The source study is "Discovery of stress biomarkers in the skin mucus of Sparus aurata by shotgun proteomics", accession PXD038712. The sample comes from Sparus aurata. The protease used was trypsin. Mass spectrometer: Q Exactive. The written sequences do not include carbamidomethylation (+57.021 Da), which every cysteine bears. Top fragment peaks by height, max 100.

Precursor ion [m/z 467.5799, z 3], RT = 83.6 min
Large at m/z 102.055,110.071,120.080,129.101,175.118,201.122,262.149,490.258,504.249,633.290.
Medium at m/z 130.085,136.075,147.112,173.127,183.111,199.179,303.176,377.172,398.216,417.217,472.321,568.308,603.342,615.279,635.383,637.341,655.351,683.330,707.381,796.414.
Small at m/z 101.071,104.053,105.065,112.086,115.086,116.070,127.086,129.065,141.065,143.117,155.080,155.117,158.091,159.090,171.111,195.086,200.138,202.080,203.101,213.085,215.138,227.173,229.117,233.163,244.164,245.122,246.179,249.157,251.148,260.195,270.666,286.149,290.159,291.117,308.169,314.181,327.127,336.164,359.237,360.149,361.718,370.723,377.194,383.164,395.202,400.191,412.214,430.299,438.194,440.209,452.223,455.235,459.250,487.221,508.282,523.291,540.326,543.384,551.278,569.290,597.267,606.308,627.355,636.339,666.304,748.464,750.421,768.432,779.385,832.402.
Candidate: FLHGLSLESNQR - 50% / FLHGISLESNQR - 50%
Observed mass: 1399.718 Da
Identified fragments for the leading candidate: 101.07 Q immonium; 102.06 E immonium; 110.07 H immonium; 112.09 R-NH3 immonium; 120.08 F immonium; 158.09 y1-NH3; 175.12 y1; 233.16 a2; 286.15 y2-NH3; 303.18 y2; 308.17 internal LHG; 395.20 internal HGLS; 398.22 b3; 400.19 y3-NH3; 417.22 y3; 455.24 b4; 487.22 y4-NH3; 504.25 y4; 615.28 y5-H2O; 627.36 a6; 633.29 y5; 637.34 b6-H2O; 655.35 b6; 750.42 b7-H2O; 768.43 b7